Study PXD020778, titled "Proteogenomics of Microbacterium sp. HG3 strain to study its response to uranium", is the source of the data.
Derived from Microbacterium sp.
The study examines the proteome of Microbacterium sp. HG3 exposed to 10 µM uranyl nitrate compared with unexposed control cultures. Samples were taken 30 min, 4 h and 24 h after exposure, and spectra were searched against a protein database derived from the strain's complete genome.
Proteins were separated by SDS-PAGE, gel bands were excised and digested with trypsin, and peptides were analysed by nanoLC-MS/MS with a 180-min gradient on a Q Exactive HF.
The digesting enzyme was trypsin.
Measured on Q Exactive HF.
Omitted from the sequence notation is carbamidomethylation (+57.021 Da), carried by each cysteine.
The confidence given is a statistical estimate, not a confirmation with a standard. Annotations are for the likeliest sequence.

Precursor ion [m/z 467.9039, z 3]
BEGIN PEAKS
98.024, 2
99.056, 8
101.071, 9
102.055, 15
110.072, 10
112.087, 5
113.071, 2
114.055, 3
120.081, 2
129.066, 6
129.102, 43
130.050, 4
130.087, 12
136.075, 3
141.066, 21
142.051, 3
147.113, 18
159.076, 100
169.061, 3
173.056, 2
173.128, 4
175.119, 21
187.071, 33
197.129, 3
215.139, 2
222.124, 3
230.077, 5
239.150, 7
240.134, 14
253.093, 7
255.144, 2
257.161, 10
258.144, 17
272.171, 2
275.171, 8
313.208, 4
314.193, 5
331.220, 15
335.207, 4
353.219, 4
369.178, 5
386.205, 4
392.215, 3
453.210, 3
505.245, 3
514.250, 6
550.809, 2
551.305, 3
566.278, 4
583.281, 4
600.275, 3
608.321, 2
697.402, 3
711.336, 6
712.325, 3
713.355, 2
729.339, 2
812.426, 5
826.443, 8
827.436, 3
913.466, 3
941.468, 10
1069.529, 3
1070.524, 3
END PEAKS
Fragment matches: {"a2+": 159.076, "y1-H2O+": 129.102, "b2+": 187.071, "y1+": 147.113, "y2-NH3+": 258.144, "E immonium": 102.055, "y1-NH3+": 130.087, "y2-H2O+": 257.161, "Q immonium": 101.071, "y2+": 275.171, "R-NH3 immonium": 112.087, "DGG internal": 230.077, "y3-H2O+": 386.205, "b2-H2O+": 169.061, "y11++": 608.321, "y10++": 550.809}
Likeliest peptide: DADGGVDRIVEQK
Confidence in the match: 0.90
Mods: none
Monoisotopic mass: 1400.6896 Da
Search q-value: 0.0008
Residues whose order the peaks leave open: D1-A2, G4-E11